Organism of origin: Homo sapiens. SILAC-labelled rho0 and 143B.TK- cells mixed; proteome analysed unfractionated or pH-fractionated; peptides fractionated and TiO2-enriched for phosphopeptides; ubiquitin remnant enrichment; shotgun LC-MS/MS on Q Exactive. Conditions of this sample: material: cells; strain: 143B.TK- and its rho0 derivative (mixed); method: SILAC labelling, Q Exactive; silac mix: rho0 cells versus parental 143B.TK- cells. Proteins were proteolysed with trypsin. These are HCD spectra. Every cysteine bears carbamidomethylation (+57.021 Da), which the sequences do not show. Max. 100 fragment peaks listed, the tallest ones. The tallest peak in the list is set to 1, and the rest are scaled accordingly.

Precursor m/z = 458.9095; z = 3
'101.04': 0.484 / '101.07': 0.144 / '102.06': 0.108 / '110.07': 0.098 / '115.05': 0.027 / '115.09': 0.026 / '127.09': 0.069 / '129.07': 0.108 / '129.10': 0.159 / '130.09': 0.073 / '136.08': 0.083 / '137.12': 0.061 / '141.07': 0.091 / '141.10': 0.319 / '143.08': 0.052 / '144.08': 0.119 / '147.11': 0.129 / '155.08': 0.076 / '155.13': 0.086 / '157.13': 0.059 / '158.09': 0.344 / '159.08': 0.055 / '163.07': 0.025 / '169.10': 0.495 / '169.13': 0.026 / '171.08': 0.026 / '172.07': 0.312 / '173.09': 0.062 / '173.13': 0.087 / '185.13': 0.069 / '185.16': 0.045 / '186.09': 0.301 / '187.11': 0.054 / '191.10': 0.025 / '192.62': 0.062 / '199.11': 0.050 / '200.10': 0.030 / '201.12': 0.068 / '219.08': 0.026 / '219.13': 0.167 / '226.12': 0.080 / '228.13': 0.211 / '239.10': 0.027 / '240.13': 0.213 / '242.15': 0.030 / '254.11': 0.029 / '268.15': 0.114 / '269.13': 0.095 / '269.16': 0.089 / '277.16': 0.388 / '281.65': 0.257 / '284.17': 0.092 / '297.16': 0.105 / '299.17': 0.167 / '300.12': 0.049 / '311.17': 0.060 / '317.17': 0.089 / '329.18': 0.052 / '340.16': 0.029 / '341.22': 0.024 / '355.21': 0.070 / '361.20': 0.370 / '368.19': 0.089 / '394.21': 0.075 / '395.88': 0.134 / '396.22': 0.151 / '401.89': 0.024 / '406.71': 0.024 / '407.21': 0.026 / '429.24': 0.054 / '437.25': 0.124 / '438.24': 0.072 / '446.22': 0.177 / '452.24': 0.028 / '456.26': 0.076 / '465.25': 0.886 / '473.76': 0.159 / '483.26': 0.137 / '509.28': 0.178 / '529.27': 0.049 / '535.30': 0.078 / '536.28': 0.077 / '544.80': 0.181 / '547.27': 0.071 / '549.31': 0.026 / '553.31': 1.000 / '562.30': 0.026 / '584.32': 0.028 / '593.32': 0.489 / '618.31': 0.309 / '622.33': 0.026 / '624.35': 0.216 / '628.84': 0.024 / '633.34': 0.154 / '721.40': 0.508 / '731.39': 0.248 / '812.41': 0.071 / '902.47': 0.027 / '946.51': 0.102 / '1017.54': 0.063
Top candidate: (+43.01)-GAPAAATAPAPTAHK
Estimated confidence: 0.99
Calculated monoisotopic mass: 1373.7052 Da; Precursor mass error: +1.1 ppm; Share of listed intensity explained: 54%; Bonds covered: 11 of 14; Organism: Homo sapiens; Observed mass: 1373.707 Da; Order not shown by the fragments: A5-A8
Annotated peaks: [(101.04, "b1"), (110.07, "H immonium"), (115.09, "internal-AA-CO"), (129.10, "y1-H2O"), (130.09, "y1-NH3"), (141.10, "internal-AP-CO"), (143.08, "internal-AA"), (144.08, "a2"), (147.11, "y1"), (155.08, "internal-AT-H2O"), (169.10, "internal-AP"), (172.07, "b2"), (173.09, "internal-AT"), (199.11, "internal-PT"), (240.13, "internal-APA"), (268.15, "y5-H2O^2+"), (269.13, "b3"), (277.16, "y5^2+"), (284.17, "y2"), (311.17, "internal-APAA"), (340.16, "b4"), (355.21, "y3"), (361.20, "y7^2+"), (401.89, "y13^3+"), (407.21, "internal-PTAH"), (438.24, "y4-H2O"), (456.26, "y4"), (473.76, "y10-H2O^2+"), (483.26, "internal-PAAATA"), (509.28, "y11-H2O^2+"), (535.30, "y5-H2O"), (536.28, "y5-NH3"), (544.80, "y12-H2O^2+"), (553.31, "y5"), (593.32, "y13-H2O^2+"), (624.35, "y6"), (628.84, "y14-H2O^2+"), (721.40, "y7"), (946.51, "y10-H2O"), (1017.54, "y11-H2O")]